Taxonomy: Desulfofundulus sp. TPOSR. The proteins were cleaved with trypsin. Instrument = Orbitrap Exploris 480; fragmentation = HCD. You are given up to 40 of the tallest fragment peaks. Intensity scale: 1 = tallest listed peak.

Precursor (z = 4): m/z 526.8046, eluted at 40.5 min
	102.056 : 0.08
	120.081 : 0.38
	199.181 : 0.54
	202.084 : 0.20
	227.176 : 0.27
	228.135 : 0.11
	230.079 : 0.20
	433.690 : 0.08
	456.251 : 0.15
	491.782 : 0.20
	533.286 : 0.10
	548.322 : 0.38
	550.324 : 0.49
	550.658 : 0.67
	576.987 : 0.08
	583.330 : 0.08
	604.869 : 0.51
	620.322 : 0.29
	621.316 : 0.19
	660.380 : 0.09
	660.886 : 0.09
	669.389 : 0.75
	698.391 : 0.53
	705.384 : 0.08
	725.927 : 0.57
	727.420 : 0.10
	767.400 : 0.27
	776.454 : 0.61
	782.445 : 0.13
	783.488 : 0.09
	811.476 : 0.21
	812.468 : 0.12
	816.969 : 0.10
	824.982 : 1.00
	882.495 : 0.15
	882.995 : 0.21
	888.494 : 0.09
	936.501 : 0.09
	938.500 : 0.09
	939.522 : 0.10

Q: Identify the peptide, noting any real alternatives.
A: {"ILNDPTLELLARTALSHAR": "confident, 99%"}

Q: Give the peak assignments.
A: 824.982 is y(15)++, 669.389 is y(12)++, 550.658 is y(15)+++ M+1, 776.454 is y(14)++, 725.927 is b(13)++, 199.181 is a(2), 604.869 is y(11)++, 550.324 is y(15)+++, 548.322 is y(10)++, 227.176 is b(2), 882.995 is y(16)++ M+1, 491.782 is y(9)++, 202.084 is internal ND-CO, 230.079 is internal ND, 882.495 is y(16)++, 456.251 is b(4), 228.135 is internal LN, 939.522 is y(17)++, 660.886 is y(12)-H2O++ M+1, 660.380 is y(12)-H2O++, 102.056 is immonium E, 583.330 is y(5)

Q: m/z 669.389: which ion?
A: The ion y(12)++ accounts for m/z 669.389: the last 12 residues (ELLARTALSHAR), charge 2+.

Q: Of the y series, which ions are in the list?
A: y5, y9, y10, y11, y12, y14, y15, y16 and y17.